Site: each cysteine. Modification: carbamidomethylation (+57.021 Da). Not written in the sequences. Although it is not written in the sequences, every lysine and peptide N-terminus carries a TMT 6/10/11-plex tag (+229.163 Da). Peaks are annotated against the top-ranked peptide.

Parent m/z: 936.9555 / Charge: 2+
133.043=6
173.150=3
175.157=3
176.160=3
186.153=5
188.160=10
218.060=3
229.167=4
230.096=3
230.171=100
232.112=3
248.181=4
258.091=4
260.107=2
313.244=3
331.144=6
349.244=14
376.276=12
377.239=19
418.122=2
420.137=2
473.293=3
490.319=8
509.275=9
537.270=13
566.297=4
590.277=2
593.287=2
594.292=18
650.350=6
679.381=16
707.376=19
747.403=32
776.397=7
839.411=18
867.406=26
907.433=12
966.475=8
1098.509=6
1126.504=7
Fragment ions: y1+ +K 376.276 | y2+ +N 490.319 | y3+ +C 650.350 | y4+ +P 747.403 | y5+ +C 907.433 | b1+ +F 377.239 | b2+ +C 537.270 | b3+ +G 594.292 | b4+ +L 707.376 | b5+ +C 867.406 | b6+ +V 966.475 | b7+ +C 1126.504 | y2-NH3+ 473.293 | a1+ 349.244 | a2+ 509.275 | a3+ 566.297 | a4+ 679.381 | a5+ 839.411 | a7+ 1098.509 | int. CG 218.060 | int. CP-CO 230.096 | int. CV-CO 232.112 | int. CP 258.091 | int. CV 260.107 | int. CGL 331.144 | int. CPC 418.122 | int. CVC 420.137 | immonium C(cam) 133.043 | whole tag 230.171
Assignment: FCGLCVCPCNK, probability 99%
PTMs: only the fixed ones
Chemical formula: C73[13C]8H131N19[15N]2O21S4
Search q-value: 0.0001
Protein: Synaptosomal-associated protein 25 (Snap25, P60879)
Position in protein: 84-94
Organism: Mus musculus
Observed mass: 1871.896 Da
Order not fixed by the main ion series: none

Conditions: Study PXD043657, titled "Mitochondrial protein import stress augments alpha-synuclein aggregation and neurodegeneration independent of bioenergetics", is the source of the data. The sample originates from Mus musculus. Triton X-100 insoluble spinal cord fraction, EasyPep trypsin/Lys-C digestion, TMT labelling, pooled, high-pH reversed-phase fractionation into 8 fractions, 135 min nanoLC gradient, Orbitrap Fusion Lumos, MS2 at 50k resolution. The sample: material: spinal cord, Triton X-100 insoluble fraction; extract: 0.5% Triton X-100 insoluble fraction. For digestion, trypsin was used. The peptides were measured on Orbitrap Fusion Lumos.